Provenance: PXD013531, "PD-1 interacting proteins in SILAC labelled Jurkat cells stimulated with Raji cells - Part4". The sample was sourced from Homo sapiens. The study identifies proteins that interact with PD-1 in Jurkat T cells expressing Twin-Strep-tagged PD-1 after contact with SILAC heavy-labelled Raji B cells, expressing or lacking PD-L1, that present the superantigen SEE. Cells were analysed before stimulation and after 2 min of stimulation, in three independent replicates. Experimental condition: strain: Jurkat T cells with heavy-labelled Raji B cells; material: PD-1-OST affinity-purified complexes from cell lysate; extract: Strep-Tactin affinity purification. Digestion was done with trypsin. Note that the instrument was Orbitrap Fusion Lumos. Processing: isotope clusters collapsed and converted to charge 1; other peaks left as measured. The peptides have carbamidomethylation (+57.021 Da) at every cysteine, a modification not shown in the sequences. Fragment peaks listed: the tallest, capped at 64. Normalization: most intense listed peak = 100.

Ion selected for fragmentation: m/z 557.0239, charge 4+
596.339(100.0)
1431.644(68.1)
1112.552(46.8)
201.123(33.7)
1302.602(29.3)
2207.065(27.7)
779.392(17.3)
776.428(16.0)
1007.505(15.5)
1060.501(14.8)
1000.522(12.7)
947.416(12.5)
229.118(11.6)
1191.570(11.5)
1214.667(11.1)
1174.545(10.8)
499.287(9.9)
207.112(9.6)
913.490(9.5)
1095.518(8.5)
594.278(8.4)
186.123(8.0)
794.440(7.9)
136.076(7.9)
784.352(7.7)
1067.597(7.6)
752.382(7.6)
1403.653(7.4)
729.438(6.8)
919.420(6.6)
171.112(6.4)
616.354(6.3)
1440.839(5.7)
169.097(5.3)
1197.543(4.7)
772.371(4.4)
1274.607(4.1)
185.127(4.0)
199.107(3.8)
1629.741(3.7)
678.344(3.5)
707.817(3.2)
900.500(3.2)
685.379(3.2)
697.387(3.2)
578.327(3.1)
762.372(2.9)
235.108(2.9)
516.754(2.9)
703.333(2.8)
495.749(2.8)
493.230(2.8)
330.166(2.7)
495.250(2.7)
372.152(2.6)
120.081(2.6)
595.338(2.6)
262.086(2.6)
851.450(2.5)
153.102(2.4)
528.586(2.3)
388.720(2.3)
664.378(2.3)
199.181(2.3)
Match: SFFHQHYLGGQEPTPSNIR[Label:13C(6)15N(4)] - 99%
Calculated monoisotopic mass: 2224.0689 Da | Share of listed intensity explained: 52% | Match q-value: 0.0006 | Protein match: Large proline-rich protein BAG6 (BAG6, P46379) | Taxon: Homo sapiens | Precursor neutral mass: 2224.066 Da | Residues whose order the peaks leave open: S1-F2, F3-H6, S16-I18
Fragment matches: 185.127 y1 +R[Label:13C(6)15N(4)] | 499.287 y4 +SNI | 596.339 y5 +P | 697.387 y6 +T | 794.440 y7 +P | 235.108 b2 +SF | 784.352 b6 | 947.416 b7 +Y | 1060.501 b8 +L | 1174.545 b10 +GG | 1302.602 b11 +Q | 1431.644 b12 +E | 1629.741 b14 +PT | 578.327 y5-H2O | 776.428 y7-H2O | 388.720 y7-H2O^2 | 707.817 b12-NH3^2 | 207.112 a2 | 919.420 a7 | 1274.607 a11 | 1403.653 a12 | 171.112 int. LG | 199.107 int. PT | 372.152 int. GGQE | 120.081 immonium F | 136.076 immonium Y